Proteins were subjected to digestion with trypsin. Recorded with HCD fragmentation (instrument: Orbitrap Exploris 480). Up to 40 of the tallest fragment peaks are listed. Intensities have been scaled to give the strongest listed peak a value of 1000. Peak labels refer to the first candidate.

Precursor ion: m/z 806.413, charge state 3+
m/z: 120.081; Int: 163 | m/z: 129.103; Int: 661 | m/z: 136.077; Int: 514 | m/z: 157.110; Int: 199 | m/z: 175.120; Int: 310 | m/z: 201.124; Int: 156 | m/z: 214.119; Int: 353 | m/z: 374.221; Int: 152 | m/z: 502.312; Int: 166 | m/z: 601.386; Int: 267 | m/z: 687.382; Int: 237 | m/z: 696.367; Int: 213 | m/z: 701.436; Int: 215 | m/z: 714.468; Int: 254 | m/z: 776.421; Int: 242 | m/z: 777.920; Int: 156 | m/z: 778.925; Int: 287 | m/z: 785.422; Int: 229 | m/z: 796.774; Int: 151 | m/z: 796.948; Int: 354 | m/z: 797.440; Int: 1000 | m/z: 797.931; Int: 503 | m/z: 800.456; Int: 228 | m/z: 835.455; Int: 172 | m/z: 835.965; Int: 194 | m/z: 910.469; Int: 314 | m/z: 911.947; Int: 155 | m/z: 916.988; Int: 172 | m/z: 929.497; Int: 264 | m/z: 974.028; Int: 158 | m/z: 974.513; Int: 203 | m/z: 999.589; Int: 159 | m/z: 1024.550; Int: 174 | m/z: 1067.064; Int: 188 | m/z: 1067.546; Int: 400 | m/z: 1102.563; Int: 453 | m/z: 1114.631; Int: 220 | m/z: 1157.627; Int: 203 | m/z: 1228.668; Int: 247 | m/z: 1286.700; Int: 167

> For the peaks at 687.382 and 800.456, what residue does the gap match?
The interval measures 113.074 and matches leucine or isoleucine (L/I), residue mass 113.084.

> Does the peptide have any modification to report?
None.

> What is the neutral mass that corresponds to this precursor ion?
The value is 2416.217 Da, the product of (m/z − 1.00728) and 3.

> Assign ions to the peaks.
175.120: y1 +R; 687.382: y6; 800.456: y7 +L; 929.497: y8 +E; 1157.627: y10 +DI; 778.925: y14^2+; 835.455: y15^2+ +I; 916.988: y16^2+ +Y; 974.028: y17^2+ +N; 1067.064: y19^2+ +GE; 1102.563: y20^2+ +A; 214.119: b2 +VN; 157.110: y1-H2O; 136.077: imm. Y

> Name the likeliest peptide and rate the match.
VNAGENYIGDVKDIELGDLVQR
How sure: 90%

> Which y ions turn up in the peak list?
y1, y6, y7, y8, y10, y14, y15, y16, y17, y19 and y20.

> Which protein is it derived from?
UDP-N-acetyl-D-glucosamine 6-dehydrogenase (DEACI_0263, A0A8S0XUQ6), residues 65 to 86.